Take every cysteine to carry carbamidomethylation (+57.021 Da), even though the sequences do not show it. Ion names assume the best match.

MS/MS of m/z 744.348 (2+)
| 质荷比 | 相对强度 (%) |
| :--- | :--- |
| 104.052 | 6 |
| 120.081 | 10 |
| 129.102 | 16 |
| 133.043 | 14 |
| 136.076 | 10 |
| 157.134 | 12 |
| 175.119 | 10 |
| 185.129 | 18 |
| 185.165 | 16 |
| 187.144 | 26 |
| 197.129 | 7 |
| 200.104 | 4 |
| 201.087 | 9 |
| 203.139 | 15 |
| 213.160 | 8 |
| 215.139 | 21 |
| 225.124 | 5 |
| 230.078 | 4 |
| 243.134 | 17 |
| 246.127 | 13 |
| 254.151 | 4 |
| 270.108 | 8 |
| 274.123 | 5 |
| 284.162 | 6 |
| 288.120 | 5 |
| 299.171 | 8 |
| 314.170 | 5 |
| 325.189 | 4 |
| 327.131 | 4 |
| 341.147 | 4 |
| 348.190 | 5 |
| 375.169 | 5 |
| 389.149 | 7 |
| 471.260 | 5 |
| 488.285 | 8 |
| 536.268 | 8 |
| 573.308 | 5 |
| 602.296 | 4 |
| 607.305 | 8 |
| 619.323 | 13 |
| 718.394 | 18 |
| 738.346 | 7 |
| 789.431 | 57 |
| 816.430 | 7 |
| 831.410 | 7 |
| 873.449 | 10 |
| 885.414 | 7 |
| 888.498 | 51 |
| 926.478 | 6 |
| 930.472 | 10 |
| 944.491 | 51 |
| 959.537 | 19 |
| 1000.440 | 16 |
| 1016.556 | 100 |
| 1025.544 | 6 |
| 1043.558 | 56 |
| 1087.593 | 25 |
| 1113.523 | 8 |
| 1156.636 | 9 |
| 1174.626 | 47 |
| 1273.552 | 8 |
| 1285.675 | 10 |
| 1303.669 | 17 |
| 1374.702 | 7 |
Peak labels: y3 +SNK = 348.190 | y5 +ST = 536.268 | y6 +A = 607.305 | y7 +M = 738.346 | y8 +F = 885.414 | y9 +D = 1000.440 | y10 +I = 1113.523 | y11 +C = 1273.552 | b2 +TL = 215.139 | b3 +C = 375.169 | y1-H2O = 129.102 | b2-H2O = 197.129 | a2 = 187.144 | imm(M) = 104.052 | imm(F) = 120.081 | imm(C(cam)) = 133.043
Best candidate: TLCIDFMASTSNK (99%)
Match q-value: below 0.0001
Observed mass: 1486.681 Da
Further peaks fit a co-eluting peptide: IAESAGAVAVMALER/2 at m/z 744.40, with y1 = 175.119 | b2 = 185.129 | b3 = 314.170 | y4 = 488.285 | y5 = 619.323 | y6 = 718.394 | y7 = 789.431 | y8 = 888.498 | y9 = 959.537 | y10 = 1016.556 | y11 = 1087.593 | y12 = 1174.626 | y13 = 1303.669 | y14 = 1374.702

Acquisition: Protein cleavage by trypsin. What were the spectra measured on? Q Exactive.